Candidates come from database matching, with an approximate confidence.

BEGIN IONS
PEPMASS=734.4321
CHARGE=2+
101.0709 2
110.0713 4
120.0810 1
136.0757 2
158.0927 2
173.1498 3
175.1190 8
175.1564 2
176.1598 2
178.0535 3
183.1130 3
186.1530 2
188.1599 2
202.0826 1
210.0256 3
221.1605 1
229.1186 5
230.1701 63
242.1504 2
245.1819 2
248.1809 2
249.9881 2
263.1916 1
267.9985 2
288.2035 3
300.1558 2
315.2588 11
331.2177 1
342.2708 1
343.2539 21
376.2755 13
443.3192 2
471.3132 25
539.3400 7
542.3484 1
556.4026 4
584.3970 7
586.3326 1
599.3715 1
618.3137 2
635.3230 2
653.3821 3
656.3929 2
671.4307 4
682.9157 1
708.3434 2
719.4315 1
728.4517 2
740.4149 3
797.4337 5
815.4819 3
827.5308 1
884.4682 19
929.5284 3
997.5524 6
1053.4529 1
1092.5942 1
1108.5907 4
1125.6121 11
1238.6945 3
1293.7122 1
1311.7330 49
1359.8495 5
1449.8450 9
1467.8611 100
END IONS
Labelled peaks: immonium Q = 101.0709, immonium Y = 136.0757, intact tag = 230.1701, a1+ = 315.2588, b1+ = 343.2539, y1+ = 376.2755, a2+ = 443.3192, b2+ = 471.3132, y2+ = 539.3400, a3+ = 556.4026, b3+ = 584.3970, y3+ = 653.3821, b4+ = 671.4307, b5+ = 728.4517, y4+ = 740.4149, y5+ = 797.4337, b6+ = 815.4819, y6+ = 884.4682, b7+ = 929.5284, y7+ = 997.5524, b8+ = 1092.5942, y8-NH3+ = 1108.5907, y8+ = 1125.6121, prec+ = 1467.8611
Best candidate: (tmt)-IQISGSNYK(tmt) (confidence 0.99)
Mods: a TMT 6/10/11-plex tag on the N-terminus and a TMT 6/10/11-plex tag on K9
Formula: C60[13C]8H112N14[15N]2O19
Calculated mass: 1466.8499 Da
Share of listed intensity explained: 69%
Bond coverage: 8 of 8
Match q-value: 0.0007
Source protein: E3 ubiquitin-protein ligase XIAP (XIAP, P98170)

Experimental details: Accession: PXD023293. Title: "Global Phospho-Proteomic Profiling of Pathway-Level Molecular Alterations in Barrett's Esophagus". Sample species: Homo sapiens. Sample details: material: esophageal biopsy; multiplexed: Barrett's esophagus, paired adjacent normal and non-Barrett's control biopsies. The proteins underwent trypsin digestion. MS instrument: Q Exactive HF-X. Fragment peaks have been charge-reduced to 1+ wherever their charge could be determined.